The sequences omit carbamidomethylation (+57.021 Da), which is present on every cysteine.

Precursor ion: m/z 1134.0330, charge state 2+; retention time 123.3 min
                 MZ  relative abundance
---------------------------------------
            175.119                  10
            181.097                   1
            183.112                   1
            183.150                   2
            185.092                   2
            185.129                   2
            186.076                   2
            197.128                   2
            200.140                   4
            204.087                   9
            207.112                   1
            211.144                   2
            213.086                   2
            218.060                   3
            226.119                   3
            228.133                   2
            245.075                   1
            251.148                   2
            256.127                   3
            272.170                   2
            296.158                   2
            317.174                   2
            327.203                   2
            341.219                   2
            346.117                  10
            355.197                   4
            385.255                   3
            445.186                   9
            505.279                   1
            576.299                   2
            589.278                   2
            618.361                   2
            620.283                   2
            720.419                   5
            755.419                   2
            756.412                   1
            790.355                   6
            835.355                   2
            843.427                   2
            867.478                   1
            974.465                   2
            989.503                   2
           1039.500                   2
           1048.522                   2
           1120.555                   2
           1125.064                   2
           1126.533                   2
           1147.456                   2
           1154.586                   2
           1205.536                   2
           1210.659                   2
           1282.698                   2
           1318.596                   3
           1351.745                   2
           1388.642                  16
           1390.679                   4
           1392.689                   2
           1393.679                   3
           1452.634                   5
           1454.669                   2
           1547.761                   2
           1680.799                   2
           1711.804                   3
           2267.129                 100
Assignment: GCQVIACSTDSVYAHLAWTK (probable)
Formula: C98H151N27O31S2
Calculated mass: 2266.0511 Da
Explained intensity: 10%
Bond coverage: 6 of 19
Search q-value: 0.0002
Peak identities: 218.060 -> b_2, 346.117 -> b_3, 445.186 -> b_4, 505.279 -> y_4, 618.361 -> y_5, 755.419 -> y_6

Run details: The material is from Schistosoma mansoni. The sample: material: male posterior third (back end); time: adult, 45 days after mouse infection; sex: male. Proteolytic enzyme: trypsin.